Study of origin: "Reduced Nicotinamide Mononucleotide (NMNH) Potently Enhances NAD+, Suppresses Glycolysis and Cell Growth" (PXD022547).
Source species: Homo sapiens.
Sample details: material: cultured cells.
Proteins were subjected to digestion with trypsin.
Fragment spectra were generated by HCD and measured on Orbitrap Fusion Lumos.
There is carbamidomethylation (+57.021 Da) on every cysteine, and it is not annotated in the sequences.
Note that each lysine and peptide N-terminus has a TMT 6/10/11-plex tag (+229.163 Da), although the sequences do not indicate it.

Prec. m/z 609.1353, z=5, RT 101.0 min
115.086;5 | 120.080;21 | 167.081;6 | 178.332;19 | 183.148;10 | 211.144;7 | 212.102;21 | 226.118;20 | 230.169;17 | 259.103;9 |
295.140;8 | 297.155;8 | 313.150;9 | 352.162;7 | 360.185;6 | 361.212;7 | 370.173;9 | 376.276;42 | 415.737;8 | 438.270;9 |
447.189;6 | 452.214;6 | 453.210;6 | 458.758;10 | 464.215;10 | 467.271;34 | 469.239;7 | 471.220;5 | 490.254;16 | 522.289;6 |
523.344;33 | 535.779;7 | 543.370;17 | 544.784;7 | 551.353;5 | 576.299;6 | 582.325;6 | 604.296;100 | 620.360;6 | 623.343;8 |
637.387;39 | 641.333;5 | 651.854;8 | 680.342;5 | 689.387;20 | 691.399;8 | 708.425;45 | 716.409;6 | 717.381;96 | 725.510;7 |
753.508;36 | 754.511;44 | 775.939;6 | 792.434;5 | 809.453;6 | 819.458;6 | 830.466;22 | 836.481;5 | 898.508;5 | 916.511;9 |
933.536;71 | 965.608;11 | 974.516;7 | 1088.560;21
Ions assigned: 376.276: y1 +K; 523.344: y2 +F; 637.387: y3 +N; 708.425: y4 +A; 836.481: y5 +Q; 933.536: y6 +P; 467.271: y6(2+); 623.343: y9(2+) +PSQ; 651.854: y10(2+) +G; 361.212: b1 +M; 490.254: b2 +E; 604.296: b3 +N; 717.381: b4 +I; 830.466: b5 +L; 974.516: b7 +SG; 1088.560: b8 +N; 620.360: y3-NH3; 691.399: y4-NH3; 819.458: y5-NH3; 916.511: y6-NH3; 458.758: y6-NH3(2+); 576.299: a3; 689.387: a4; 183.148: int(PL-CO); 211.144: int(PL); 212.102: int(NP); 226.118: int(QP); 259.103: int(SGN); 295.140: int(PSQ-H2O); 297.155: int(PQA); 313.150: int(PSQ); 370.173: int(GPSQ); 438.270: int(NPLL); 551.353: int(PLLNL); 120.080: immonium F; 230.169: whole tag
First choice: MENILSGNPLLNLTGPSQPQANFK (99%)
Formula: C129[13C]8H223N33[15N]2O40S
Monoisotopic mass: 3040.6421 Da
Precursor mass error: -0.7 ppm
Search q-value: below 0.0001
Source protein: Spliceosome-associated protein CWC15 homolog (CWC15, Q9P013)
Organism: Homo sapiens
Neutral mass: 3040.640 Da
Order not shown by the fragments: S6-G7, P9-T14, P16-Q18